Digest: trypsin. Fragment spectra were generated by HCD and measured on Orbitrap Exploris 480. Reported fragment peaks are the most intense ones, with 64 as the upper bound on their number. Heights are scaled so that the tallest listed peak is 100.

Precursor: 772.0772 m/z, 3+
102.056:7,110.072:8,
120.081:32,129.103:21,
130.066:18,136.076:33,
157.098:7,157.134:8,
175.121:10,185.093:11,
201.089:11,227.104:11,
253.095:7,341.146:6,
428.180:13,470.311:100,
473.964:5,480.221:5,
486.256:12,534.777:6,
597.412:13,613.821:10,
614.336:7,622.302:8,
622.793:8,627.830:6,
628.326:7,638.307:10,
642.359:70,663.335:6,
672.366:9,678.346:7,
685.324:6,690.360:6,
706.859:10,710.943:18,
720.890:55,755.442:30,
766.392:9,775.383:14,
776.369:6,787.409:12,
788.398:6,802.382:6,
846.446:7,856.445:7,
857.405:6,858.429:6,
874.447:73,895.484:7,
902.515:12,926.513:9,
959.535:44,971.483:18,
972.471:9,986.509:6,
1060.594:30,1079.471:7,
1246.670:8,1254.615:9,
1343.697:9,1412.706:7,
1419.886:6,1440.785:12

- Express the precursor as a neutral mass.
  The expression (m/z − 1.00728) × 3 evaluates to 2313.210 Da.

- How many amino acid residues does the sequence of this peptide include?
  The peptide is 21 residues long.

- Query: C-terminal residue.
  Arginine [R].

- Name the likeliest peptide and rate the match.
  SPENPLHVPPWTGFIGDPVVR, 99%

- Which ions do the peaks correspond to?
  470.311: y4 | 874.447: b8 | 642.359: y6 | 720.890: y13++ | 959.535: y9 | 120.081: imm. F | 1060.594: y10 | 755.442: y7 | 971.483: b9 | 775.383: b7 | 428.180: b4 | 486.256: b9++ | 902.515: y8 | 1440.785: y13 | 185.093: b2 | 227.104: PE internal | 175.121: y1 | 638.307: b6 | 706.859: b13++ | 766.392: precursor-NH3+++ | 1254.615: b11 | 1343.697: y12 | 672.366: y12++ | 110.072: imm. H | 1246.670: y11 | 856.445: b8-H2O | 102.056: imm. E | 846.446: a8 | 628.326: b11++ M+1 | 157.098: a2 | 895.484: y16++ | 678.346: b12++ | 1412.706: b13 | 627.830: b11++ | 534.777: b10++ | 341.146: PEN internal | 857.405: b8-NH3

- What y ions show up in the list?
  y1, y4, y6, y7, y8, y9, y10, y11, y12, y13 and y16.

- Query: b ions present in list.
  b2, b4, b6, b7, b8, b9, b10, b11, b12 and b13.